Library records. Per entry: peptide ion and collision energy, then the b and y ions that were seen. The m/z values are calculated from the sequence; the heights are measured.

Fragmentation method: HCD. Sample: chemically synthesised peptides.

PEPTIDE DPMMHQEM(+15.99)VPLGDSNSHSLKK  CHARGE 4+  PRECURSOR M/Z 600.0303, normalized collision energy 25
147.113  5 (y1); 213.087  3 (b2); 275.208  2 (y2); 344.127  2 (b3); 428.230  28 (y12+++); 435.168  4 (b7++); 450.749  3 (y8++); 475.324  1 (y4); 508.685  37 (b8++); 536.773  10 (y10++);
558.220  13 (b9++); 593.315  6 (y11++); 612.227  2 (b5); 641.651  3 (y17+++); 641.841  100 (y12++); 685.331  7 (y18+++); 691.375  6 (y13++); 729.011  13 (y19+++); 740.285  2 (b6); 761.362  2 (y20+++);
869.328  2 (b7); 900.490  2 (y8); 1016.363  10 (b8); 1072.538  2 (y10); 1115.432  10 (b9)

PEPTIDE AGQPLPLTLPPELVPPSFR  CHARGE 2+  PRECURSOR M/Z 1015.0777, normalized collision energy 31
129.066  4 (b2); 175.119  2 (y1); 257.124  16 (b3); 322.187  2 (y2); 354.177  12 (b4); 467.261  17 (b5); 506.272  2 (y4); 521.290  1 (y9++); 564.314  1 (b6); 569.816  15 (y10++);
603.325  49 (y5); 626.358  1 (y11++); 677.398  2 (b7); 702.393  4 (y6); 733.424  1 (y13++); 778.446  4 (b8); 781.951  4 (y14++); 815.477  4 (y7); 887.019  1 (y16++); 891.530  7 (b9);
944.520  1 (y8); 988.583  1 (b10); 1041.573  7 (y9); 1138.625  100 (y10); 1251.710  11 (y11); 1352.757  11 (y12); 1426.830  1 (b14); 1465.841  2 (y13); 1562.894  42 (y14); 1675.978  1 (y15);
1773.031  3 (y16)

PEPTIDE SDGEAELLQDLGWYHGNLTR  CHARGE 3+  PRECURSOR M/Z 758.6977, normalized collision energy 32
175.119  24 (y1); 203.066  54 (b2); 260.088  62 (b3); 276.167  14 (y2); 349.191  15 (y6++); 389.130  29 (b4); 389.251  8 (y3); 430.722  10 (y7++); 460.167  12 (b5); 503.294  8 (y4);
523.762  8 (y8++); 552.273  25 (y9++); 560.315  83 (y5); 589.210  16 (b6); 608.815  43 (y10++); 666.328  41 (y11++); 697.374  91 (y6); 702.294  9 (b7); 730.357  51 (y12++); 786.900  100 (y13++);
815.378  7 (b8); 843.442  59 (y14++); 860.437  86 (y7); 907.963  30 (y15++); 943.481  48 (y16++); 1008.003  4 (y17++); 1036.513  14 (y18++); 1046.517  34 (y8); 1103.538  97 (y9); 1216.622  33 (y10);
1331.649  43 (y11); 1459.708  23 (y12); 1572.792  6 (y13)

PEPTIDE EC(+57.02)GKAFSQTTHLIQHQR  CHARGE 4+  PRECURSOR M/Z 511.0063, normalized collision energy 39
175.119  51 (y1); 220.622  9 (y3++); 303.178  37 (y2); 311.179  8 (y7+++); 341.193  7 (y5++); 344.861  5 (y8+++); 397.735  7 (y6++); 440.236  61 (y3); 466.265  46 (y7++); 499.264  4 (y12+++);
516.789  15 (y8++); 567.312  21 (y9++); 568.295  83 (y4); 580.283  6 (b15+++); 631.342  13 (y10++); 637.992  4 (y16+++); 681.379  100 (y5); 748.392  13 (y12++); 783.910  13 (y13++); 794.463  86 (y6);
931.522  29 (y7); 1032.570  10 (y8); 1133.617  6 (y9)